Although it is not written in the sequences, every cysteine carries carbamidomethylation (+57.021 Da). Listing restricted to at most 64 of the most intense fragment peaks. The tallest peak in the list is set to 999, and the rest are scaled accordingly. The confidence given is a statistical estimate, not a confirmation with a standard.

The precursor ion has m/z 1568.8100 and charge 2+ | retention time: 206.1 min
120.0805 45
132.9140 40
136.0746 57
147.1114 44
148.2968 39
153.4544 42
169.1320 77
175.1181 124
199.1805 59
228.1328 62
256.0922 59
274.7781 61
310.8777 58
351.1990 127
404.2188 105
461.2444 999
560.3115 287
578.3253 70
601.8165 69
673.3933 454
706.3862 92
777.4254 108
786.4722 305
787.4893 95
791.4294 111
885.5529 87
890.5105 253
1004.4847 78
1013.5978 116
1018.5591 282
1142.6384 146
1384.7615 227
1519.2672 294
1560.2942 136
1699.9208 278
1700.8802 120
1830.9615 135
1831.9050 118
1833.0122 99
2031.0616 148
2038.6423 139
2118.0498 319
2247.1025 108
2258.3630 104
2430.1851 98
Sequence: VPGPVQQALQ[Deamidated]SAEMSLDEIEQVILVGGATR (prob. 55%) / VPGPVQQALQSAEMSLDEIEQVILVGGATR as its M+1 isotope (prob. 40%)
Source protein: Hypoxia up-regulated protein 1 (HYOU1, Q9Y4L1); Observed mass: 3135.605 Da
Annotation for the leading candidate: {"a_2": 169.1320, "y_1": 175.1181, "VQ internal": 228.1328, "b_4": 351.1990, "y_4": 404.2188, "y_5": 461.2444, "y_6": 560.3115, "b_6": 578.3253, "y_7": 673.3933, "b_7": 706.3862, "b_8": 777.4254, "y_8": 786.4722, "y_9": 885.5529, "b_9": 890.5105, "y_10": 1013.5978, "y_11": 1142.6384, "y_13": 1384.7615, "y_29²⁺": 1519.2672, "precursor-NH3²⁺": 1560.2942, "y_16": 1699.9208, "y_17": 1830.9615, "y_19": 2031.0616, "y_20": 2118.0498, "y_21": 2247.1025}

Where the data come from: Derived from Homo sapiens. Sample conditions: run type: fraction series; strain: HEK293; material: cells; dose: 1 mg peptide; fraction: 01. The enzyme used for digestion was trypsin. Ion dissociation was performed by HCD.